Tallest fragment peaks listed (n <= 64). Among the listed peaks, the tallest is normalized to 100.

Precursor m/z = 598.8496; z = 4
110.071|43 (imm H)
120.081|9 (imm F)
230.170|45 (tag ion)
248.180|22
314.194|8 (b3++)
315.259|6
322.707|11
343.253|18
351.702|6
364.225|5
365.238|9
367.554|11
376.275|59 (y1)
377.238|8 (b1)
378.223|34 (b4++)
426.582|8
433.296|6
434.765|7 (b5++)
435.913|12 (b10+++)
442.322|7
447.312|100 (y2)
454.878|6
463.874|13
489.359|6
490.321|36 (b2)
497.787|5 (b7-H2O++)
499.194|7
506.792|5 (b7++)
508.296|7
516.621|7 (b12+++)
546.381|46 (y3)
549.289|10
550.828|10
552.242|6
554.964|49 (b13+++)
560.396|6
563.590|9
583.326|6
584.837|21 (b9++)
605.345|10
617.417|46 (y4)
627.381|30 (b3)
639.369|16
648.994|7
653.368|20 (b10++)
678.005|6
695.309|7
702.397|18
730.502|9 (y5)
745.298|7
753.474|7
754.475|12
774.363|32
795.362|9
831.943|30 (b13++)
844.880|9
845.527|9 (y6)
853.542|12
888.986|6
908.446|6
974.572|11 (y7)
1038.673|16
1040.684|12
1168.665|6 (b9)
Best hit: [+229.1629]-FIHQLGSVGHIEDIAVAK[+229.1629] - 99%
Mass error: +0.5 ppm | Bonds covered: 15 of 17 | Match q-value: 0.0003 | From protein: Glucosamine 6-phosphate N-acetyltransferase (CTHT_0011460, G0S0W3) | Location: 97-114 | Protein's organism: Chaetomium thermophilum | Measured neutral mass: 2391.369 Da | Residues whose order the peaks leave open: G6-S7, V8-G9

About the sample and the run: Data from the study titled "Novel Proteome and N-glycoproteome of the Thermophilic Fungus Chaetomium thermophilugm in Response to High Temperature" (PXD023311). Source organism: Thermochaetoides thermophila. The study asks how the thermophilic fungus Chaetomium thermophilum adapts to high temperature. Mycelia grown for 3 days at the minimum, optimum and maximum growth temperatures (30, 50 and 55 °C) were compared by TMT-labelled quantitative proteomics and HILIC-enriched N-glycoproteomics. Sample details: strain: CGMCC 3.17990; material: mycelium; medium: CCM medium; time: 3 days growth; temperature: 30, 50 and 55 °C mixed in one TMT set; fraction: 12. Proteins were digested with trypsin. For these measurements the instrument was Q Exactive Plus and fragmentation was done by HCD.